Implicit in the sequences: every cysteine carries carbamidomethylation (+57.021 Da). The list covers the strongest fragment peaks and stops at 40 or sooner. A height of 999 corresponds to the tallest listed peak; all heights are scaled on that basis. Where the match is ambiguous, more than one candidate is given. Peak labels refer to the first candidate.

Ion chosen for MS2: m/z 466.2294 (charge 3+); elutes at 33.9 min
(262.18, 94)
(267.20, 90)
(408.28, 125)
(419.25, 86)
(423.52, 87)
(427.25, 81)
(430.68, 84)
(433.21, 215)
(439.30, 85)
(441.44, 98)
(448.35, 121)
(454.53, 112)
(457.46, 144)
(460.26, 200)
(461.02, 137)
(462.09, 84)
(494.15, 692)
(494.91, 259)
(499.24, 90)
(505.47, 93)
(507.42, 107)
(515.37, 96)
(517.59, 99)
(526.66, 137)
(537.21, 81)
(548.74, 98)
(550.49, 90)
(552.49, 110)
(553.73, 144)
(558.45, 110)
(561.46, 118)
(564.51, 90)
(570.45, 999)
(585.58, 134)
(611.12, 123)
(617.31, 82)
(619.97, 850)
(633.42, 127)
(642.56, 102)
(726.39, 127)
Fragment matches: 408.28 -> y4 | 507.42 -> y5 | 526.66 -> y9++ | 570.45 -> y10++ | 619.97 -> y11++
Candidate peptides:
  GTVSEREMVSSSK [99%]
PTMs: none | Calculated monoisotopic mass: 1395.6664 Da | Mass error: -0.0 ppm | Cleavages seen: 5 of 12 | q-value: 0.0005

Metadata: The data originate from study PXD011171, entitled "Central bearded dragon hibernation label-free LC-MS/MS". Organism of origin: Pogona vitticeps. Enzyme used for proteolysis: trypsin. Spectra from Orbitrap Fusion Lumos. MS2 resolution: low (0.5 m/z tolerance).